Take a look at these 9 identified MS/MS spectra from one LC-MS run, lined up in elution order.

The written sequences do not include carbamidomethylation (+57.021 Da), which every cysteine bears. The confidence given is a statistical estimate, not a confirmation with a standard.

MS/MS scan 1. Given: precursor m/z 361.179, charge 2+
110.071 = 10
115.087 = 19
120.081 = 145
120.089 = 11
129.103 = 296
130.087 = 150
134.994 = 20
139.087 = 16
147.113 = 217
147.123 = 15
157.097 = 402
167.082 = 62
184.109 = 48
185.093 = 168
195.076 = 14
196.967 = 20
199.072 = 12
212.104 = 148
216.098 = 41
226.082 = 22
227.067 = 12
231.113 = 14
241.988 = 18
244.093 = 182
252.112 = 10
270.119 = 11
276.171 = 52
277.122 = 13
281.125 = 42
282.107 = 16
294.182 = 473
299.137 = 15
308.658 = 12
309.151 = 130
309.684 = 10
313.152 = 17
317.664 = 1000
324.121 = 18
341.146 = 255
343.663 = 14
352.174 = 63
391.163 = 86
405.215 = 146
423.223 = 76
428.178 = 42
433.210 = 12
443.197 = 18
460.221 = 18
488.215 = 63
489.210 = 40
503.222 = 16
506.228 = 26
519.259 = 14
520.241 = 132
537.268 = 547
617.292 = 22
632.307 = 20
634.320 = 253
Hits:
- SPNEFK (99%)
PTMs: none | Chemical formula: C32H48N8O11 | Monoisotopic mass: 720.3443 Da | Explained intensity: 93%
Fragment ions: y1 = 147.113, y2 = 294.182, y3 = 423.223, y4 = 537.268, y5 = 634.320, y5^2 = 317.664, b2 = 185.093, b3 = 299.137, b4 = 428.178, y1-H2O = 129.103, y1-NH3 = 130.087, y2-H2O = 276.171, y3-H2O = 405.215, y4-H2O = 519.259, y4-NH3 = 520.241, y5-NH3 = 617.292, y5-H2O^2 = 308.658, y5-NH3^2 = 309.151, b2-H2O = 167.082, b3-H2O = 281.125, b3-NH3 = 282.107, a2 = 157.097, precursor-H2O^2 = 352.174, int(PN-CO) = 184.109, int(PN) = 212.104, int(NE-CO) = 216.098, int(NE-H2O) = 226.082, int(NE) = 244.093, int(PNE) = 341.146, int(NEF) = 391.163, int(PNEF) = 488.215, F immonium = 120.081

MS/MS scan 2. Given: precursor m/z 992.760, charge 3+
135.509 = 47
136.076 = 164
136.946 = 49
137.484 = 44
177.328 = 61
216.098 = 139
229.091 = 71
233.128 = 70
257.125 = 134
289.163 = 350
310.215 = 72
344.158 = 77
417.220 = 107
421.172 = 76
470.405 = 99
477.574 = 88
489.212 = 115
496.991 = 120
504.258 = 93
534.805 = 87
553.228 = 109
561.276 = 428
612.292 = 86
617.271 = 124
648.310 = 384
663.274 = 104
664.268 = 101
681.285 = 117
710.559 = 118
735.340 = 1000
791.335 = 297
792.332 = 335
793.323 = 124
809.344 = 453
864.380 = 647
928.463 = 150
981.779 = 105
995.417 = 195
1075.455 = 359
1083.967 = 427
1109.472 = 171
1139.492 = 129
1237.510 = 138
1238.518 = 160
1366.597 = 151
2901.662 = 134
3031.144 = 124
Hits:
- QSSYSQQPYNNQGQQQNMESSGSQGGR picked at isotope +1 (90%)
PTMs: none | Chemical formula: C117H179N41O49S | Monoisotopic mass: 2974.2496 Da | Explained intensity: 79%
Fragment ions: y3 = 289.163, y4 = 417.220, y5 = 504.258, y6 = 561.276, y7 = 648.310, y8 = 735.340, y9 = 864.380, y10 = 995.417, y11 = 1109.472, y12 = 1237.510, y20^2 = 1083.967, b2 = 216.098, b5 = 553.228, b6 = 681.285, b7 = 809.344, y10-H2O^2 = 489.212, y20-NH3^2 = 1075.455, y21-NH3^2 = 1139.492, b6-H2O = 663.274, b6-NH3 = 664.268, b7-H2O = 791.335, int(QQ) = 257.125, int(SQQ) = 344.158, int(PYNNQ) = 617.271, Y immonium = 136.076, b7-H2O+i = 792.332, y12+i = 1238.518

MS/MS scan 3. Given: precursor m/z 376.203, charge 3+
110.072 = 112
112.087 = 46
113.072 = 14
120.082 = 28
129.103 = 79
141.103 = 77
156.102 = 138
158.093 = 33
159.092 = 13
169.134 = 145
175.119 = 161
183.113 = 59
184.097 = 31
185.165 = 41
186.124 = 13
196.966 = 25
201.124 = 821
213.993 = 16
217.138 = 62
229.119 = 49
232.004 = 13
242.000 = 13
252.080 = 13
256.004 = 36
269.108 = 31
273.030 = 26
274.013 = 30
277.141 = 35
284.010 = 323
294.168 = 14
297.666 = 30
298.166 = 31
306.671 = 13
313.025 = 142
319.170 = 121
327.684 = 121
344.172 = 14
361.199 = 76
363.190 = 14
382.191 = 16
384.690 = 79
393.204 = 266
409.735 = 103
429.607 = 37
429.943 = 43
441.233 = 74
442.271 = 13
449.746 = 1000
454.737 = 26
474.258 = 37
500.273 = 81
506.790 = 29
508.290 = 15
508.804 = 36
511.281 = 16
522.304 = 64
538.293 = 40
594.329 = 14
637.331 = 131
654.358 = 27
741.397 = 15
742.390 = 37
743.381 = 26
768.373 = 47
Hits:
- DILMHRWR (99%)
PTMs: none | Chemical formula: C50H79N17O11S | Monoisotopic mass: 1125.5866 Da | Explained intensity: 63%
Fragment ions: y1 = 175.119, y2 = 361.199, y4 = 654.358, y4^2 = 327.684, y5^2 = 393.204, y6^2 = 449.746, b2 = 229.119, y1-NH3 = 158.093, y2-NH3 = 344.172, y3-NH3 = 500.273, y4-NH3 = 637.331, y4-NH3^2 = 319.170, y5-NH3 = 768.373, y5-NH3^2 = 384.690, y6-NH3^2 = 441.233, a2 = 201.124, int(MH) = 269.108, int(HR) = 294.168, int(LMH) = 382.191, int(LMHR) = 538.293, H immonium = 110.072, R-NH3 immonium = 112.087, W immonium = 159.092

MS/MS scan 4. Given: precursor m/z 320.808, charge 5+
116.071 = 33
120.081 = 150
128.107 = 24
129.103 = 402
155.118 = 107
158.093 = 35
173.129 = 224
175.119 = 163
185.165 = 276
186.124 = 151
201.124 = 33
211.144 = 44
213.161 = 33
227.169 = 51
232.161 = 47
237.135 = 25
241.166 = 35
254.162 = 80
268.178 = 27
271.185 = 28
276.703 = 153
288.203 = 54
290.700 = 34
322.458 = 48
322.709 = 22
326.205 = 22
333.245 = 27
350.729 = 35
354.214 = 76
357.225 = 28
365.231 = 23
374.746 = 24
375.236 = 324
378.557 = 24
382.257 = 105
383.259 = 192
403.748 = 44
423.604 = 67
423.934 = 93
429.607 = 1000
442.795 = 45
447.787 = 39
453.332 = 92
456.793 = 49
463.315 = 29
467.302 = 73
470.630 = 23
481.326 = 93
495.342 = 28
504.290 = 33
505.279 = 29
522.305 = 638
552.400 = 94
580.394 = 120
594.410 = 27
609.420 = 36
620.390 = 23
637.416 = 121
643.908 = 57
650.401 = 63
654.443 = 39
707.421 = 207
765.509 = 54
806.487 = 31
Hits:
- TVIPRKVVGKFSIR (99%)
PTMs: none | Chemical formula: C74H130N22O17 | Monoisotopic mass: 1598.9984 Da | Explained intensity: 67%
Fragment ions: y1 = 175.119, y2 = 288.203, y3 = 375.236, y4 = 522.305, y5 = 650.401, y6 = 707.421, y6^2 = 354.214, y7 = 806.487, y7^2 = 403.748, y11^2 = 643.908, y11^3 = 429.607, y12^3 = 467.302, b2 = 201.124, y1-NH3 = 158.093, y3-H2O = 357.225, y4-H2O = 504.290, y4-NH3 = 505.279, a2 = 173.129, int(VI-CO) = 185.165, int(GK) = 186.124, int(IP) = 211.144, int(VI) = 213.161, int(PR) = 254.162, int(PRK) = 382.257, int(PRKV) = 481.326, int(IPRK) = 495.342, int(PRKVV) = 580.394, int(PRKVVG) = 637.416, F immonium = 120.081

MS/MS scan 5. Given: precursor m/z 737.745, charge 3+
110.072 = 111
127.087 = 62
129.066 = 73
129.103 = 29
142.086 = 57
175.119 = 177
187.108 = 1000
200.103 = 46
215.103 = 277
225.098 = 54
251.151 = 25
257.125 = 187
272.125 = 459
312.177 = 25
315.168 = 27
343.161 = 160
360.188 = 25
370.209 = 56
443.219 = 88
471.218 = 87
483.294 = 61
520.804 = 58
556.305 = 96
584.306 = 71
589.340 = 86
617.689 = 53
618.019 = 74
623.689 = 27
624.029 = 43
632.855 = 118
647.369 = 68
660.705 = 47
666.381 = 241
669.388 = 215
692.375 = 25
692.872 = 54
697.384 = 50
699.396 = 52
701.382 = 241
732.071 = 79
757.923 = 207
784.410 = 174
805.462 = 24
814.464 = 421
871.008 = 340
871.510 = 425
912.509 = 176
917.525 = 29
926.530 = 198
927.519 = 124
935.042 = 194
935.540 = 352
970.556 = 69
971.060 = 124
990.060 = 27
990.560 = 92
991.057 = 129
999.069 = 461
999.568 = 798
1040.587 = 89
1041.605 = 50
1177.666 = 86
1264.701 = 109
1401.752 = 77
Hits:
- DVGAQILLHSHKKDILMHR (99%)
PTMs: none | Chemical formula: C97H163N31O26S | Monoisotopic mass: 2210.2106 Da | Explained intensity: 91%
Fragment ions: y1 = 175.119, y2 = 312.177, y3 = 443.219, y4 = 556.305, y5 = 669.388, y6 = 784.410, y7 = 912.509, y8^2 = 520.804, y9 = 1177.666, y9^2 = 589.340, y10 = 1264.701, y10^2 = 632.855, y11 = 1401.752, y11^2 = 701.382, y12^2 = 757.923, y13^2 = 814.464, y14^2 = 871.008, y15^2 = 935.042, y16^2 = 970.556, y16^3 = 647.369, y17^2 = 999.069, y17^3 = 666.381, b2 = 215.103, b3 = 272.125, b4 = 343.161, b5 = 471.218, b6 = 584.306, b7 = 697.384, y11-H2O^2 = 692.375, y11-NH3^2 = 692.872, y13-H2O^2 = 805.462, y15-NH3^2 = 926.530, y17-H2O^2 = 990.060, y17-NH3^2 = 990.560, a2 = 187.108, a4 = 315.168, precursor-NH3^3 = 732.071, int(GA) = 129.066, int(AQ) = 200.103, int(HS) = 225.098, int(LH) = 251.151, int(GAQ) = 257.125, int(GAQI) = 370.209, H immonium = 110.072, y14^2+i = 871.510, y15^2+i = 935.540, y16^2+i = 971.060, y17-NH3^2+i = 991.057, y17^2+i = 999.568

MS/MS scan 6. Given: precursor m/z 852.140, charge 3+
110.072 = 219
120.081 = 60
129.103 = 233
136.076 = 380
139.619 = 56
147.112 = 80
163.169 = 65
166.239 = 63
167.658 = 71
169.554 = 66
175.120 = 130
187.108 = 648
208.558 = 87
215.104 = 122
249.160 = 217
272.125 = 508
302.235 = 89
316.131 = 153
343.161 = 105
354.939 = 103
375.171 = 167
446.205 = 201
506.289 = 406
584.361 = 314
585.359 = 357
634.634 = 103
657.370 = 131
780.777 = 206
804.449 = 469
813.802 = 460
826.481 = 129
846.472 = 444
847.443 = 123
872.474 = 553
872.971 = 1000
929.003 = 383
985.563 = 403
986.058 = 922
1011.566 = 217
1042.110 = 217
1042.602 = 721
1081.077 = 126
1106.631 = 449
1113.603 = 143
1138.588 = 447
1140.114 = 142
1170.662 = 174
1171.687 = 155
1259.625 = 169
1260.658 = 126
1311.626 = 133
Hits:
- DVGAQILLHSHKKDILMHRWR picked at isotope +1 (85%)
- DVGAQ(+0.98)ILLHSHKKDILMHRWR (5%)
The extra dalton could be deamidation or an isotope peak.
PTMs: none | Chemical formula: C114H185N37O28S | Monoisotopic mass: 2552.3910 Da | Explained intensity: 49%
Fragment ions under the best match: y1 = 175.120, y7 = 1011.566, y7^2 = 506.289, y13^2 = 872.474, y14^2 = 929.003, y15^2 = 985.563, y16^2 = 1042.110, b2 = 215.104, b3 = 272.125, b4 = 343.161, a2 = 187.108, H immonium = 110.072, y13^2+i = 872.971, y15^2+i = 986.058, y16^2+i = 1042.602

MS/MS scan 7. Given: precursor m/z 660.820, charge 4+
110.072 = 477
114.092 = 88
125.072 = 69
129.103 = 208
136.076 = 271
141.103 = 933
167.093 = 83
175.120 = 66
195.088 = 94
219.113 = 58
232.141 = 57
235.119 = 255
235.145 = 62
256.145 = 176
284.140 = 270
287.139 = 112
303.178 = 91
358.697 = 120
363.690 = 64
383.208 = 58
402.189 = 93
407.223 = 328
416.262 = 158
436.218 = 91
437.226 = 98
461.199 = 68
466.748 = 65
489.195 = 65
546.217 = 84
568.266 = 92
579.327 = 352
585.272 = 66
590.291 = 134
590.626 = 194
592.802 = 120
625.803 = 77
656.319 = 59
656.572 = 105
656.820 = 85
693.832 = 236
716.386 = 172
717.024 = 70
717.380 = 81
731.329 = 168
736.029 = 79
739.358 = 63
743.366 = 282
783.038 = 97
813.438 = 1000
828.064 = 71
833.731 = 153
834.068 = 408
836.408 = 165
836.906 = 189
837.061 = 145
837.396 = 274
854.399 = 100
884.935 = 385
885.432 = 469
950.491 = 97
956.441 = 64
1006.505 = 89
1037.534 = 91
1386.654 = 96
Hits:
- (+42.01)-VYMGHGGKPWVSDFSHPHYLAGR (99%)
PTMs: acetylation on the N-terminus | Chemical formula: C122H170N34O31S | Monoisotopic mass: 2639.2492 Da | Explained intensity: 70%
Fragment ions: y1 = 175.120, y2 = 232.141, y3 = 303.178, y4 = 416.262, y5 = 579.327, y6 = 716.386, y6^2 = 358.697, y7 = 813.438, y7^2 = 407.223, y8 = 950.491, y9 = 1037.534, y10^2 = 592.802, y12 = 1386.654, y12^2 = 693.832, y13^2 = 743.366, y14^2 = 836.408, y15^2 = 884.935, y15^3 = 590.291, y22^3 = 833.731, b2-H2O = 287.139, b8-H2O = 854.399, a1 = 114.092, precursor-H2O^4 = 656.319, int(GH-CO) = 167.093, int(GH) = 195.088, int(HP) = 235.119, int(PW-CO) = 256.145, int(PW) = 284.140, int(PWV) = 383.208, int(YMGH) = 489.195, int(PWVSD) = 585.272, H immonium = 110.072, Y immonium = 136.076, y15^3+i = 590.626, precursor-H2O^4+i = 656.572, precursor-H2O^4+2i = 656.820, y22^3+i = 834.068, y14^2+i = 836.906, y15^2+i = 885.432

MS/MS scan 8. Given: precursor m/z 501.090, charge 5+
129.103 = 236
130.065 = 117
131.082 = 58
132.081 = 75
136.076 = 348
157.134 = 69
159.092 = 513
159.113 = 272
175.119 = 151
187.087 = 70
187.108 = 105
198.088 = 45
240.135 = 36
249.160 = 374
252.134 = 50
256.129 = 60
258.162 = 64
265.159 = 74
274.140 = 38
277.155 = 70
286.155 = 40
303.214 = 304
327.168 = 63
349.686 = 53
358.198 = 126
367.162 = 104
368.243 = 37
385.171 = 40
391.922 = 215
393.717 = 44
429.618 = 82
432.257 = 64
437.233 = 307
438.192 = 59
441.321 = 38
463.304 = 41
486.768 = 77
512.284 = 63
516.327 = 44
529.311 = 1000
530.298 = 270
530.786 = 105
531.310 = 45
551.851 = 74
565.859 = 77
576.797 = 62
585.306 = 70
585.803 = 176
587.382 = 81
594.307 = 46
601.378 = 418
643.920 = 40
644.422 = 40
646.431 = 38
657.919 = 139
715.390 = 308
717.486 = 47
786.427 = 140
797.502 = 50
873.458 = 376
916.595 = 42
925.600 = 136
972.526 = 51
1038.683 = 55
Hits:
- YIKKLAKWVAIQSVSAWPEKR (90%)
PTMs: none | Chemical formula: C119H189N31O28 | Monoisotopic mass: 2500.4318 Da | Explained intensity: 71%
Fragment ions: y1 = 175.119, y2 = 303.214, y3 = 432.257, y4 = 529.311, y4^2 = 265.159, y5 = 715.390, y5^2 = 358.198, y6 = 786.427, y6^2 = 393.717, y7 = 873.458, y7^2 = 437.233, y8 = 972.526, y8^2 = 486.768, y10^2 = 594.307, b2 = 277.155, b5 = 646.431, b8^2 = 516.327, b9^2 = 565.859, b10^2 = 601.378, b11^2 = 657.919, y4-NH3 = 512.284, y5-NH3^2 = 349.686, y10-H2O^2 = 585.306, y10-NH3^2 = 585.803, a2 = 249.160, int(SV-CO) = 159.113, int(SV) = 187.108, int(SVS-H2O) = 256.129, int(WV-CO) = 258.162, int(SVS) = 274.140, int(WV) = 286.155, int(KKLA) = 441.321, Y immonium = 136.076, W immonium = 159.092

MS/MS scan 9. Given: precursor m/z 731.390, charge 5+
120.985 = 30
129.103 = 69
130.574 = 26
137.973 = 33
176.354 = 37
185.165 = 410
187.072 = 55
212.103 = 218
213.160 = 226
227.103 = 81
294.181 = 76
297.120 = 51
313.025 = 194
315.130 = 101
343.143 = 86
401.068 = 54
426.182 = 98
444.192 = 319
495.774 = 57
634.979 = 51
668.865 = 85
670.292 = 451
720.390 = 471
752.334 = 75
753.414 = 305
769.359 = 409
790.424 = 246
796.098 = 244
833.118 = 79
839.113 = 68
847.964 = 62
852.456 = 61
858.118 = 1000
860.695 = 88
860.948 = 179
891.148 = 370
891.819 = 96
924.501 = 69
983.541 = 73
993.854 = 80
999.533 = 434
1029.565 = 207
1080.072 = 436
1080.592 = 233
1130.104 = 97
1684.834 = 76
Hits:
- LVPNMTPEVVGEQVTSYLTKKFAELRSPNEFK picked at isotope +1 (90%)
PTMs: none | Chemical formula: C165H263N41O50S | Monoisotopic mass: 3650.9018 Da | Explained intensity: 73%
Fragment ions: y2 = 294.181, y8^2 = 495.774, y14^2 = 847.964, y17^2 = 1029.565, y18^2 = 1080.072, y18^3 = 720.390, y19^3 = 753.414, y20^3 = 796.098, y21^3 = 839.113, y22^3 = 858.118, y23^3 = 891.148, y26^3 = 999.533, b2 = 213.160, b10 = 1080.592, y1-H2O = 129.103, a2 = 185.165, int(GE) = 187.072, int(PN) = 212.103, int(PE) = 227.103, int(GEQ-H2O) = 297.120, int(GEQ) = 315.130, int(PNM) = 343.143, int(PNMT) = 444.192, int(PNMTPE) = 670.292

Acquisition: Sample: Homo sapiens. Proteolysis: trypsin. The experiment used HCD for fragmentation.